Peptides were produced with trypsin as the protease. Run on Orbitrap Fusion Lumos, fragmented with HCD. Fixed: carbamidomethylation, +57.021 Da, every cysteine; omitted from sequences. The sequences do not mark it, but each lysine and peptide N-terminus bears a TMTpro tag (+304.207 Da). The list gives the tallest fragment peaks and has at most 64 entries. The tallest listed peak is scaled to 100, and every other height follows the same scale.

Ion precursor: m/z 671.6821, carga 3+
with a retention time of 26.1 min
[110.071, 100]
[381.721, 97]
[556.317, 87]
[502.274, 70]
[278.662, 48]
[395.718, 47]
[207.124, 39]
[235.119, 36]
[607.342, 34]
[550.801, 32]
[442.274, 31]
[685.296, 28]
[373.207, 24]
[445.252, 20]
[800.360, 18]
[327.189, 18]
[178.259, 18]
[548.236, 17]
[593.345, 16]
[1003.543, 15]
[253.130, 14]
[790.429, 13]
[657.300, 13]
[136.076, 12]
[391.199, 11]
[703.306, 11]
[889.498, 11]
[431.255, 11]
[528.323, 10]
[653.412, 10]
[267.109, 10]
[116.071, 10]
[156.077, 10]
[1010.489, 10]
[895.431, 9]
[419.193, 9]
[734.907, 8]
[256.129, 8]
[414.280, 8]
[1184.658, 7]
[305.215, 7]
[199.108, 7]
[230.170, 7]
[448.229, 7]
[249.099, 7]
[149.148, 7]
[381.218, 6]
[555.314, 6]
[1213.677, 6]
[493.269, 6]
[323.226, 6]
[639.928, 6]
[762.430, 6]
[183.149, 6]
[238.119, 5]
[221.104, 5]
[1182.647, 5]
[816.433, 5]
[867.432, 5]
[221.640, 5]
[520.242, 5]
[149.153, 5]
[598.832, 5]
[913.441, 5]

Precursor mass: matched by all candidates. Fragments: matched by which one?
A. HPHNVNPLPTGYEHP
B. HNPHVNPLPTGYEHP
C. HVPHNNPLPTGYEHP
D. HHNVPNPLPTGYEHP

Candidate B. Counting the matched b and y ions gives 19 for A, 22 for B, 17 for C and 17 for D.

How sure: high, 99%
Labelled peaks: 110.071 imm. H; 116.071 y1; 136.076 imm. Y; 199.108 internal PT; 221.640 b1++; 235.119 y2-H2O; 238.119 internal PTG-H2O; 249.099 internal EH-H2O; 253.130 y2; 256.129 internal PTG; 267.109 internal EH; 278.662 b2++; 305.215 whole tag; 327.189 b3++; 395.718 b4++; 414.280 a1; 419.193 internal PTGY; 442.274 b1; 445.252 b5++; 448.229 internal NPHV; 493.269 b6-H2O++; 502.274 b6++; 528.323 a2; 548.236 internal PTGYE; 550.801 b7++; 556.317 b2; 598.832 b8-NH3++; 607.342 b8++; 685.296 y6-H2O; 703.306 y6; 734.907 b11++; 762.430 a4; 790.429 b4; 800.360 y7; 816.433 b12++; 889.498 b5; 895.431 y8-H2O; 913.441 y8; 1003.543 b6; 1010.489 y9; 1213.677 b8